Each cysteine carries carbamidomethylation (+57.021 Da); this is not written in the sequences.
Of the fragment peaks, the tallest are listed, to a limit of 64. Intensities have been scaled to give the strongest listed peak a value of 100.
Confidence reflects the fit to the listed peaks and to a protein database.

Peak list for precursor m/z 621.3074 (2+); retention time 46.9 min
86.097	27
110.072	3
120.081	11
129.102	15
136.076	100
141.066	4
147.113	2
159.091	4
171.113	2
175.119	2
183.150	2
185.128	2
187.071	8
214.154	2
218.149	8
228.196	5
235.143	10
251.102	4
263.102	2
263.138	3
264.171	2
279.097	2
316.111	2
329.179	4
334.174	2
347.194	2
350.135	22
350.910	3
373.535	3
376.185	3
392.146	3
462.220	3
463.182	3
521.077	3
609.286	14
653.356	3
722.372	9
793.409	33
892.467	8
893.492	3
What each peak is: 86.097 (Imm-L/I), 120.081 (Imm-F), 129.102 (y1-H2O), 136.076 (Imm-Y), 147.113 (y1), 171.113 (int. VA), 185.128 (int. AL), 187.071 (b2), 218.149 (y2), 235.143 (int. YV-CO), 251.102 (int. DY-CO), 263.102 (int. FD), 263.138 (int. YV), 279.097 (int. DY), 316.111 (int. DEA), 329.179 (y3-H2O), 334.174 (int. YVA), 347.194 (y3), 350.135 (b3), 376.185 (int. LFD), 392.146 (int. FDE), 462.220 (y4), 463.182 (int. FDEA), 609.286 (y5), 722.372 (y6), 793.409 (y7), 892.467 (y8)
Assignment: ADYVALFDEAK, 99%
Mass error: +2.2 ppm
Matched intensity: 89%
Cleavages seen: 9 of 10
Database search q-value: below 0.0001
Protein match: DUF4139 domain-containing protein (CCNA_01090, A0A0H3C8L8)
Residues: 188-198
Precursor neutral mass: 1240.600 Da
Order not fixed by the main ion series: A1-D2

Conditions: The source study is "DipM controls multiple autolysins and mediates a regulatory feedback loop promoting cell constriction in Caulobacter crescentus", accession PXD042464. Sampled organism(s): Caulobacter vibrioides. The study maps protein interaction partners of the cell-division regulator DipM and its autolysin targets in Caulobacter crescentus by crosslinking co-immunoprecipitation and mass spectrometry. These runs belong to the SdpA-FLAG bait experiment, in which the FLAG-tagged lytic transglycosylase SdpA is compared with an untagged SdpA control strain. Conditions of this sample: strain: NA1000 derivative; material: cells; extract: anti-FLAG co-immunoprecipitation after formaldehyde crosslinking. Proteins were subjected to digestion with trypsin. Peptides were fragmented with HCD and the spectra were recorded on Q Exactive Plus.